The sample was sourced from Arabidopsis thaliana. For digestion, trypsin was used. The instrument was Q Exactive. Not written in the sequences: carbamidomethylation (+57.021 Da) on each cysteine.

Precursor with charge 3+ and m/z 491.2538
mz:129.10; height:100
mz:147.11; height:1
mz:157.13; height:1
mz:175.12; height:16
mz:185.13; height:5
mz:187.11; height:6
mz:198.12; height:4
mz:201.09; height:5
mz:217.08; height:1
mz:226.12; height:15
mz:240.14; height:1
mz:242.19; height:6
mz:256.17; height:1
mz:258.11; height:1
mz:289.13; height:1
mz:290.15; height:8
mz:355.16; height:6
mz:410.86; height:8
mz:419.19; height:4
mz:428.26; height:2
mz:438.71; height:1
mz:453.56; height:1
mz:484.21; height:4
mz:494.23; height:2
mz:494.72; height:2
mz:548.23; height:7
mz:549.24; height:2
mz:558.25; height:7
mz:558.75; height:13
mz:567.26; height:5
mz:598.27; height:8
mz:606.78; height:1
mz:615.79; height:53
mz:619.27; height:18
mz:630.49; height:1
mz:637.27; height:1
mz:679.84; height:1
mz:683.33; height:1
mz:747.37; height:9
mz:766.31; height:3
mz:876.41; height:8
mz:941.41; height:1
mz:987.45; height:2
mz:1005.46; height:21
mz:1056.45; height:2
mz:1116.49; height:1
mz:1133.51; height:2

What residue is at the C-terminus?
Arginine (R)

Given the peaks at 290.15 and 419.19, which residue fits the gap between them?
A difference of 129.04 is observed; it matches glutamate (E), residue mass 129.04.

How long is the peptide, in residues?
The peptide is 12 residues long.

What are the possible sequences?
1. LKPQEEKAEEDR (confident)

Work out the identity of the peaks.
175.12	y1+
198.12	internal PQ-CO
201.09	internal AE
226.12	internal PQ
242.19	b2+
258.11	internal QE
290.15	y2+
355.16	internal PQE
410.86	y10+++
419.19	y3+
438.71	y7++
453.56	y11+++
484.21	internal PQEE
494.23	y8-H2O++
494.72	y8-NH3++
548.23	y4+
558.25	y9-H2O++
558.75	y9-NH3++
567.26	y9++
606.78	y10-H2O++
615.79	y10++
619.27	y5+
679.84	y11++
747.37	y6+
876.41	y7+
987.45	y8-H2O+
1005.46	y8+
1116.49	y9-NH3+
1133.51	y9+